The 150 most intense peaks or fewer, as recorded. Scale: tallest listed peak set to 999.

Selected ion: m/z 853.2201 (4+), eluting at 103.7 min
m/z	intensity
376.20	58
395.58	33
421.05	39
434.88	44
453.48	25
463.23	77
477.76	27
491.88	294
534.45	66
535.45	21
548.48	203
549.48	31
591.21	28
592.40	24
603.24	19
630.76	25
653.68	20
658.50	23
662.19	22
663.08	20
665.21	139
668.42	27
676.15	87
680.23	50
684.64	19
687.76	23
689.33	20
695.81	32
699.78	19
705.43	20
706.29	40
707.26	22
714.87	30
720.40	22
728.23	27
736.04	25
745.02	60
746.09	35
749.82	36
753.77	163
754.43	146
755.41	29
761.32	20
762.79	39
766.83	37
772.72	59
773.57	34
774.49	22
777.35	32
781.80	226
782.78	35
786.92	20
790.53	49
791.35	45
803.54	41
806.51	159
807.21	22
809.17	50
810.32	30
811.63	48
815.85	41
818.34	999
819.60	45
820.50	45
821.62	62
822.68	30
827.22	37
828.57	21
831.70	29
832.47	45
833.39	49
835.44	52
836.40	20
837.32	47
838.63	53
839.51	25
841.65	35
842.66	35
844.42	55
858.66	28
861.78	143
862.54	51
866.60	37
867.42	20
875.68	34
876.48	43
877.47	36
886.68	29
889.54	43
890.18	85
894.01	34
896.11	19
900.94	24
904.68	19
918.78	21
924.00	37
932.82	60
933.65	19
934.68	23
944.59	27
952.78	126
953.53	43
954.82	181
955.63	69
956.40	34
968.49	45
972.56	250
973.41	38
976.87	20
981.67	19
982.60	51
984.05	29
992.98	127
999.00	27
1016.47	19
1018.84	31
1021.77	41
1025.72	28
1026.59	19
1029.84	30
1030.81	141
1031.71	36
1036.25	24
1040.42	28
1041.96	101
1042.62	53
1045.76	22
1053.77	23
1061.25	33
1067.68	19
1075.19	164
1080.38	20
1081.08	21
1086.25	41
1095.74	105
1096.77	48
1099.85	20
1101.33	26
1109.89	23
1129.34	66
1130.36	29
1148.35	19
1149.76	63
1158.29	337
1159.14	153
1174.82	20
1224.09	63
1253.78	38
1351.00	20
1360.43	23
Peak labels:
790.53 y_4
753.77 y_10 2+
1030.81 y_15 2+
1158.29 y_18 2+
658.50 b_2
982.60 b_5
491.88 b_5 2+
1095.74 b_6
548.48 b_6 2+
676.15 b_9 2+
952.78 b_14 2+
1096.77 b_6 isotope
Top hit: [TMT6plex]-K[TMT6plex]APLNIPGTPVLEDFPQNDDEK[TMT6plex]ER (99%)
Modifications: a TMT 6/10/11-plex tag on the N-terminus, a TMT 6/10/11-plex tag on K1 and a TMT 6/10/11-plex tag on K22; Precursor mass error: +0.4 ppm; Share of listed intensity explained: 19%; Cleavages seen: 6 of 23; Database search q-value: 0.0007; Measured neutral mass: 3408.851 Da; Stretches of unproven order: K1-A2, P3-N5, P7-T9, P10-D14, F15-D20, E21-R24

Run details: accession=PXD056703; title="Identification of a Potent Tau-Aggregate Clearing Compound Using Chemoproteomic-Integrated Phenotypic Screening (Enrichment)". Material from Homo sapiens was analysed. Conditions of this sample: strain: SH-SY5Y; material: cell lysate; extract: streptavidin enrichment of probe-labelled proteins. Proteolysis: trypsin. Which instrument and fragmentation? Orbitrap Fusion Lumos and CID. Low-resolution MS/MS; allow 0.5 m/z on fragment masses.